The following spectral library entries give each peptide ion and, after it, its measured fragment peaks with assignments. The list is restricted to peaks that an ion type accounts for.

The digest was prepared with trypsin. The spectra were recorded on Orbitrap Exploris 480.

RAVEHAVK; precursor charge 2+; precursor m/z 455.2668
110.071 91 immonium H
129.102 116 y1-H2O
130.086 72 y1-NH3
147.113 135 y1
209.103 18 internal-HA
228.170 12 y2-H2O
246.182 82 y2
288.649 10 b5-NH3 2+
317.218 29 y3
327.214 10 b3
446.263 13 precursor-H2O 2+
565.318 127 a5
576.288 15 b5-NH3
593.314 999 b5
636.357 226 a6
647.326 31 b6-NH3
664.352 836 b6
735.425 230 a7
763.420 187 b7
909.526 575 precursor
Match confidence: 98%

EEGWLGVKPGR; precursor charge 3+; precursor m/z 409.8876
143.118 55 internal-LG-CO
159.092 195 immonium W
171.113 33 internal-LG
175.119 179 y1
216.113 115 internal-GW-CO
229.148 46 y4 2+
231.098 54 a2
241.082 97 b2-H2O
244.108 232 internal-GW
329.193 388 y3
456.774 35 y8 2+
457.288 237 y4
484.182 35 b4-H2O
556.356 79 y5
613.377 999 y6
726.461 859 y7
969.565 328 y9
1080.596 60 y10-H2O
1098.606 36 y10
Match confidence: 99%